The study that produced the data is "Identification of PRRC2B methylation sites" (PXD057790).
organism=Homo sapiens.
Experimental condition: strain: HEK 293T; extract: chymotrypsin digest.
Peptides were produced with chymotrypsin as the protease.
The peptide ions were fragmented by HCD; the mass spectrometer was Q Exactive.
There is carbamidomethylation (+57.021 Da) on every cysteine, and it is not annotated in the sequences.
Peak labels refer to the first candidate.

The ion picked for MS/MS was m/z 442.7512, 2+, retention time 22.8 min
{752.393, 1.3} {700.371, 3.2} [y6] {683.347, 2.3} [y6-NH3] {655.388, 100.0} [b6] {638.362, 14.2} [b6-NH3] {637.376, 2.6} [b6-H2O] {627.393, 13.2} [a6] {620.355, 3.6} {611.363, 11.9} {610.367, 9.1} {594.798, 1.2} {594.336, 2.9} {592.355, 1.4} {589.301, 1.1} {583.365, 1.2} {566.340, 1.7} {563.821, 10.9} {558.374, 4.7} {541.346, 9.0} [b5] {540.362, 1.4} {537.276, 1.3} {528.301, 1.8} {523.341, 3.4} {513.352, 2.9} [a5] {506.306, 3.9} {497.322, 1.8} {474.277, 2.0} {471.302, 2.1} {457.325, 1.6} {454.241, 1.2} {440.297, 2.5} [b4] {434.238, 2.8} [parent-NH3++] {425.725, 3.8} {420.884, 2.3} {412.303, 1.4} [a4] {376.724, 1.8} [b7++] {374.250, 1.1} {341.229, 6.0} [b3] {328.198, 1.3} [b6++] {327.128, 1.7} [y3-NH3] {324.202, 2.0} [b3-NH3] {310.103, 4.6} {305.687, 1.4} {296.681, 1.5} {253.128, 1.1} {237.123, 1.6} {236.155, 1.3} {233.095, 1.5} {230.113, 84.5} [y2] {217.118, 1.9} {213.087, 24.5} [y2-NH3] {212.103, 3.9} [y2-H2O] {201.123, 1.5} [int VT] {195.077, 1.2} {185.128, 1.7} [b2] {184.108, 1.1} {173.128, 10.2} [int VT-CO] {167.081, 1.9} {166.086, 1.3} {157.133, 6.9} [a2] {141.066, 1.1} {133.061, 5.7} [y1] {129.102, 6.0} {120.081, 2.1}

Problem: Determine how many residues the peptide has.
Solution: It has 8 residues.

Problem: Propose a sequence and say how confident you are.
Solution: AIRVTNPN (0.99)

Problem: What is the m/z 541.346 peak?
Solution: m/z 541.346 is assigned as b5, that is, the first 5 residues (AIRVT), charge 1+.

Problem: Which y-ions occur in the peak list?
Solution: y1, y2 and y6.